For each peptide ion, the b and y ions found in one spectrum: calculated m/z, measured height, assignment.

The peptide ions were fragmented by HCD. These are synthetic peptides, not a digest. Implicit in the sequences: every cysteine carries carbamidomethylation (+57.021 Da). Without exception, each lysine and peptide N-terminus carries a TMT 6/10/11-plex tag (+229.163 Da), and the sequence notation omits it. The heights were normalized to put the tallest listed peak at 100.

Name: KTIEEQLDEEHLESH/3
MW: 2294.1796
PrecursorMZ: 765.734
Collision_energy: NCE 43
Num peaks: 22
156.077 100 y1
243.109 34 y2
294.218 7 b1^2
344.742 15 b2^2
372.151 6 y3
401.284 15 b3^2
465.805 30 b4^2
485.235 3 y4
530.326 35 b5^2
587.428 15 b1
594.355 66 b6^2
622.294 4 y5
650.897 12 b7^2
688.476 8 b2
708.411 78 b8^2
772.932 24 b9^2
801.560 4 b3
837.454 10 b10^2
930.602 9 b4
1059.645 6 b5
1187.704 8 b6
1415.815 5 b8

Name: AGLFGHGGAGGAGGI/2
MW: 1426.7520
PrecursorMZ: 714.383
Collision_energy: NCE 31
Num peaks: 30
132.102 3 y1
189.123 4 y2
246.145 7 y3
301.207 6 b1
317.182 5 y4
358.229 3 b2
374.203 5 y5
431.225 11 y6
435.245 20 b7^2
463.756 49 b8^2
471.313 12 b3
499.274 51 b9^2
502.262 5 y7
527.785 44 b10^2
556.296 100 b11^2
559.283 5 y8
591.815 72 b12^2
616.305 11 y9
618.381 8 b4
620.325 43 b13^2
648.836 36 b14^2
675.403 10 b5
753.364 3 y10
810.385 2 y11
812.462 13 b6
869.483 5 b7
926.505 3 b8
957.454 1 y12
997.542 4 b9
1054.563 1 b10

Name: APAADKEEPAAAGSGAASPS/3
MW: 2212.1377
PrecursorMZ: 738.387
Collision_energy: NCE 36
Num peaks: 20
203.103 100 y2
290.135 13 y3
301.207 21 b1
469.297 2 b3
506.813 7 b6^2
540.334 3 b4
571.335 11 b7^2
635.856 54 b8^2
655.361 10 b5
684.382 3 b9^2
719.901 27 b10^2
755.419 36 b11^2
790.938 20 b12^2
819.449 11 b13^2
862.965 9 b14^2
891.475 23 b15^2
926.994 23 b16^2
962.512 12 b17^2
1006.028 5 b18^2
1270.704 2 b8

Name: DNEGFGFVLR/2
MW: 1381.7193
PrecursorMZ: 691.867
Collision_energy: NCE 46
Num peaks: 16
175.119 100 y1
288.203 12 y2
345.197 40 b1
387.271 6 y3
459.240 24 b2
534.340 3 y4
588.283 27 b3
591.361 8 y5
645.304 64 b4
738.430 4 y6
792.373 30 b5
795.451 21 y7
849.394 81 b6
924.494 3 y8
996.462 15 b7
1038.537 19 y9

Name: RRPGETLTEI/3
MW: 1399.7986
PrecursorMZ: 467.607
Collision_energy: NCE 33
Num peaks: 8
132.102 34 y1
261.145 2 y2
413.248 5 b5^2
463.772 9 b6^2
520.314 27 b7^2
542.372 2 b2
570.838 37 b8^2
635.359 100 b9^2

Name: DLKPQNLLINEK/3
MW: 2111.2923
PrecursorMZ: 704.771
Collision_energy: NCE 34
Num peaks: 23
345.197 16 b1
376.276 19 y1
408.273 39 b3^2
456.800 3 b4^2
458.281 3 b2
505.318 13 y2
520.829 19 b5^2
577.850 48 b6^2
619.361 52 y3
634.392 90 b7^2
649.388 6 y9^2
690.934 100 b8^2
732.445 55 y4
747.476 35 b9^2
804.498 10 b10^2
815.539 13 b3
828.016 6 y10^2
845.529 26 y5
869.019 10 b11^2
884.558 10 y11^2
958.613 6 y6
1072.656 6 y7
1297.768 13 y9

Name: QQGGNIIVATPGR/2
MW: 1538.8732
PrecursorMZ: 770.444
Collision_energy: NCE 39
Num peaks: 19
175.119 57 y1
232.140 4 y2
329.193 69 y3
358.229 91 b1
430.241 19 y4
486.287 36 b2
501.278 22 y5
543.309 14 b3
600.346 30 y6
713.430 12 y7
714.373 100 b5
826.515 9 y8
827.457 89 b6
940.541 49 b7
997.579 4 y10
1039.610 17 b8
1054.600 18 y11
1110.647 9 b9
1182.659 16 y12